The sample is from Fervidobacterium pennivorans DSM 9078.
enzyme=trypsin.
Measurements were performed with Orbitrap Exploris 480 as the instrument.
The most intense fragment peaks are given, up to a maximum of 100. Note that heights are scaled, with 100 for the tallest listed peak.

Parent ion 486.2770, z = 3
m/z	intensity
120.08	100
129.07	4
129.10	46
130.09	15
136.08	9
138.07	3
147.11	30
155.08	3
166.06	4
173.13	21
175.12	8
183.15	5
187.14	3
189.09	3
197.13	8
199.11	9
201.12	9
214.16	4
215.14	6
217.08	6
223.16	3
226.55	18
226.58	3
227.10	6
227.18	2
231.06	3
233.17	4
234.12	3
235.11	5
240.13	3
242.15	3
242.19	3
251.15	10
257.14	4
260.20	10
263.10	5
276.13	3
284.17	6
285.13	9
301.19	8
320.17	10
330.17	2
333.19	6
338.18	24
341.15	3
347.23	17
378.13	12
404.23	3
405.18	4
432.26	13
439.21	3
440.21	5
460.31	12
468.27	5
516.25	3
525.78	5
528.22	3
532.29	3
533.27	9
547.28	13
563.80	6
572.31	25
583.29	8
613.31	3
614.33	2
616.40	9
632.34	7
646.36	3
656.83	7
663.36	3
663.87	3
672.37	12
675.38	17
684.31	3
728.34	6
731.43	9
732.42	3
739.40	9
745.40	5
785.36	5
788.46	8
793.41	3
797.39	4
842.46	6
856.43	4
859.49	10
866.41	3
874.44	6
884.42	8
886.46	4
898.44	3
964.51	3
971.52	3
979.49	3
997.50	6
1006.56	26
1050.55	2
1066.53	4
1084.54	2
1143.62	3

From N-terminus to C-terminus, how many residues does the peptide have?
A total of 13 residues.

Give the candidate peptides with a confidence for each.
ISLHFQDGVLSLK - 99%

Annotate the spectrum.
  120.08 immonium F
  129.10 y1-H2O
  130.09 y1-NH3
  147.11 y1
  173.13 a2
  201.12 b2
  223.16 internal LH-CO
  242.19 y2-H2O
  251.15 internal LH
  257.14 internal HF-CO
  260.20 y2
  276.13 internal FQ
  285.13 internal HF
  320.17 internal SLH-H2O
  338.18 internal SLH
  347.23 y3
  460.31 y4
  547.28 b10-NH3 2+
  563.80 y10-NH3 2+
  572.31 y10 2+
  616.40 y6
  663.36 y12-H2O 2+
  672.37 y12 2+
  731.43 y7
  842.46 y8-NH3
  859.49 y8
  898.44 b8
  979.49 b9-H2O
  997.50 b9
  1006.56 y9
  1143.62 y10

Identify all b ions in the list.
b2, b8 and b9.